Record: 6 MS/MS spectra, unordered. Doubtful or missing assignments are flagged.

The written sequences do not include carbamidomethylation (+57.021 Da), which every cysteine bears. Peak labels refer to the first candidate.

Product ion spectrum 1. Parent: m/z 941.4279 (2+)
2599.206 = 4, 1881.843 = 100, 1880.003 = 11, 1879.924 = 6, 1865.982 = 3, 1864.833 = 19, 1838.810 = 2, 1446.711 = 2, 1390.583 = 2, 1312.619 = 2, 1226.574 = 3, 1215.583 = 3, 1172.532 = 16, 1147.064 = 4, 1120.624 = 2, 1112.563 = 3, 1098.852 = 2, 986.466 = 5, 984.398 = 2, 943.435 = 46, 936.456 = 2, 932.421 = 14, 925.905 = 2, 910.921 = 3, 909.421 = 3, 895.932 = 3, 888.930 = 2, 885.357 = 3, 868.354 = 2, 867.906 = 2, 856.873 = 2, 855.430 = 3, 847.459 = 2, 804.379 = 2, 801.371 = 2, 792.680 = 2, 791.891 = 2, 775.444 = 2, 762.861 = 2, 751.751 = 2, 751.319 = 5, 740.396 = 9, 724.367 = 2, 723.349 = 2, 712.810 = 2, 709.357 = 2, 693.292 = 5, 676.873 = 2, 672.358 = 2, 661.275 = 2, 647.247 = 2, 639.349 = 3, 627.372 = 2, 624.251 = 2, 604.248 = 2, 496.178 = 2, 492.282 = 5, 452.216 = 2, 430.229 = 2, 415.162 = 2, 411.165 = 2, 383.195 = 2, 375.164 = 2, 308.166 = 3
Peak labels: b3-CH4SO+ 375.164 | a3+ 411.165 | y4+ 492.282 | b4+ 496.178 | y5+ 639.349 | b5-NH3+ 693.292 | y6+ 740.396 | y7+ 855.430 | precursor-CH4SO++ 909.421 | precursor-H2O++ 932.421 | y8+ 986.466 | y10+ 1172.532 | b11+ 1390.583 | precursor+ 1881.843
Ranked matches:
1) QM(+15.99)YGK(+86.04)GEMDTFPTFK - 0.90
Calculated monoisotopic mass: 1880.8325 Da

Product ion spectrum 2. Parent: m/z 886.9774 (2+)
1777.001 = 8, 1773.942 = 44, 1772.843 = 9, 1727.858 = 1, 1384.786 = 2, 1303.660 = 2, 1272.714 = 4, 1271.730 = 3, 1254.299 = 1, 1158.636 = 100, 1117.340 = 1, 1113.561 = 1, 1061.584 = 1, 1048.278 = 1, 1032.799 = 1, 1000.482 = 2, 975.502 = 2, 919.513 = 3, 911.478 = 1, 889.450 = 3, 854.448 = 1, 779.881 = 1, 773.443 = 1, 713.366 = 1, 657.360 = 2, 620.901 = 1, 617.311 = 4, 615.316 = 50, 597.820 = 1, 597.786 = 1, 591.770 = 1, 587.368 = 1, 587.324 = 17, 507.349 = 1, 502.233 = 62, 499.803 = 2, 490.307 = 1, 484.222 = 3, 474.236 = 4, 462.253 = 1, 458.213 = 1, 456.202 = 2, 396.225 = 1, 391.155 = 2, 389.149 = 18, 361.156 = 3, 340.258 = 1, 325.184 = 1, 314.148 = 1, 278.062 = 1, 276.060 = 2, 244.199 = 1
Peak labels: b2+ 276.060 | int ILI 340.258 | a3+ 361.156 | b3+ 389.149 | a4+ 474.236 | b4-H2O+ 484.222 | b4+ 502.233 | a5+ 587.324 | b5+ 615.316 | b8+ 854.448 | y7+ 919.513 | y9+ 1061.584 | y10+ 1158.636 | y11+ 1271.730 | y12+ 1384.786
Ranked matches:
1) CDILIPAASEK(+86.04)QLTK - 0.30
2) CDILIPAASEKQLTK(+86.04) - 0.10

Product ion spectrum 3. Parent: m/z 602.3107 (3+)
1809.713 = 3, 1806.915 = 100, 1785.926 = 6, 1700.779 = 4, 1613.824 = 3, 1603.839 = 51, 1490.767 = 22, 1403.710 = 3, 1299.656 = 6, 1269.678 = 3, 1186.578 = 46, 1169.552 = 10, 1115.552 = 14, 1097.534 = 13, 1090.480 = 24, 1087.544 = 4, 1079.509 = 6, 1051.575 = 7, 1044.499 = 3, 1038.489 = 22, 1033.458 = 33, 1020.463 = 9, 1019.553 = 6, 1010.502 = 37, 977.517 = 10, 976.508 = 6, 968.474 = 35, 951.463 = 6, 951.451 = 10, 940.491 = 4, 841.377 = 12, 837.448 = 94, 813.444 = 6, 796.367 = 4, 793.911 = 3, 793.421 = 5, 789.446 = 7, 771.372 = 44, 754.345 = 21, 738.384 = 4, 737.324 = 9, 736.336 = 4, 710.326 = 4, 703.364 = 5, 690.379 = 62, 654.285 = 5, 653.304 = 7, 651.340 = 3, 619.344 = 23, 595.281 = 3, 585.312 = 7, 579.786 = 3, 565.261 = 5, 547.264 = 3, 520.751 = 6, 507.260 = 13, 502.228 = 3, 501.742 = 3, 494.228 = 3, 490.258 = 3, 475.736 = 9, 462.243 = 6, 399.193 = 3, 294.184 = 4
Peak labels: y2+ 294.184 | b8-H2O++ 475.736 | y5+ 619.344 | b6+ 653.304 | y6+ 690.379 | b7-H2O+ 736.336 | b7-NH3+ 737.324 | b7+ 754.345 | y13-H2O++ 793.421 | y13-NH3++ 793.911 | y7+ 837.448 | b8-NH3+ 951.451 | b8+ 968.474 | y8+ 1051.575 | a9+ 1087.544 | b9-H2O+ 1097.534 | b9+ 1115.552 | b10-NH3+ 1169.552 | b10+ 1186.578 | b11+ 1299.656 | y11+ 1403.710 | y12+ 1490.767 | y13+ 1603.839
Ranked matches:
1) SNLSHNTK(+86.04)FAIPDFK - 0.90
Calculated monoisotopic mass: 1803.9155 Da

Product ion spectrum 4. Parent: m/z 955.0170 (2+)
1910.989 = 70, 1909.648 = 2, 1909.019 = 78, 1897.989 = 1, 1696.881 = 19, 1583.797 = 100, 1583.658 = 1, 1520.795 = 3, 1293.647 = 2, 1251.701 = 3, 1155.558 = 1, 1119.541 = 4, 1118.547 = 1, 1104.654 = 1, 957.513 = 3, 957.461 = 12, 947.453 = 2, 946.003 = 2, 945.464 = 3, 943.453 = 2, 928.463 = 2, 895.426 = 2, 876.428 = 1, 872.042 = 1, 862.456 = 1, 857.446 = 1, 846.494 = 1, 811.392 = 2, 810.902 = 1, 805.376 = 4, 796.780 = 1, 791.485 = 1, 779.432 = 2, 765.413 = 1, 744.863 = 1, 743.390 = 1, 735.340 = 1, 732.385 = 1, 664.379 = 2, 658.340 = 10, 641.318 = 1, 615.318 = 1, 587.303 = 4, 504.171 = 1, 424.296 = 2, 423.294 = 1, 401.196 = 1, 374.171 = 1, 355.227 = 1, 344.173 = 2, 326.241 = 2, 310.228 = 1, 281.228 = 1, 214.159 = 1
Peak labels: b3+ 326.241 | b4+ 423.294 | y6-NH3+ 641.318 | y6+ 658.340 | y7+ 805.376 | y8+ 876.428 | precursor-H2O++ 946.003 | b10+ 1104.654 | y10+ 1118.547 | b11+ 1251.701 | y14+ 1583.797 | y15+ 1696.881
Ranked matches:
1) VILPPGK(+86.04)ELAM(+15.99)PGEDLK - 0.40

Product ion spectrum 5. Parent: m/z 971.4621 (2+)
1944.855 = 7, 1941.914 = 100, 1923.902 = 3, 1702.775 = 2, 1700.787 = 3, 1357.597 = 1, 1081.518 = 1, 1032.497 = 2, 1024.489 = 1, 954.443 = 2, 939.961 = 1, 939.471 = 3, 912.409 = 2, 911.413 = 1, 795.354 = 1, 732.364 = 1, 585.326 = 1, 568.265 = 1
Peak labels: y4+ 568.265 | b4+ 585.326 | b5+ 732.364 | y7+ 911.413 | y8+ 1024.489 | y9+ 1081.518 | y11+ 1357.597 | y13+ 1700.787 | precursor+ 1941.914
Ranked matches:
1) LQK(+86.04)EM(+15.99)EGLSQQYEEK - 0.40

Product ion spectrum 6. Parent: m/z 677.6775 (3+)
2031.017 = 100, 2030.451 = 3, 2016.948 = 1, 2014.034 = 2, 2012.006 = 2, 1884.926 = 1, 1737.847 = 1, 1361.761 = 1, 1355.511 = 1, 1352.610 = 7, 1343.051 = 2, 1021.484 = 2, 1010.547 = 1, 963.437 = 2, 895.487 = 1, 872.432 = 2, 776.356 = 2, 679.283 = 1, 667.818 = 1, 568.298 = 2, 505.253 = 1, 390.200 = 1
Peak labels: y4+ 568.298 | b7-H2O+ 872.432 | y8+ 1010.547 | b8+ 1021.484 | b14+ 1737.847 | b15+ 1884.926 | precursor+ 2031.017
Ranked matches:
1) RAEM(+15.99)K(+70.04)TSMESLIHHFK - 0.35

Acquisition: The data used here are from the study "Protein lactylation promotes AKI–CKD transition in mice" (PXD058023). The sample under study is from Mus musculus. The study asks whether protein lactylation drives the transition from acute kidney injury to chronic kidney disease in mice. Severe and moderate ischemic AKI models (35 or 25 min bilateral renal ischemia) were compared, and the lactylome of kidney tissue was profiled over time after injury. Digested with trypsin. For these measurements the instrument was timsTOF Pro. Processing: isotope clusters collapsed and converted to charge 1; other peaks left as measured.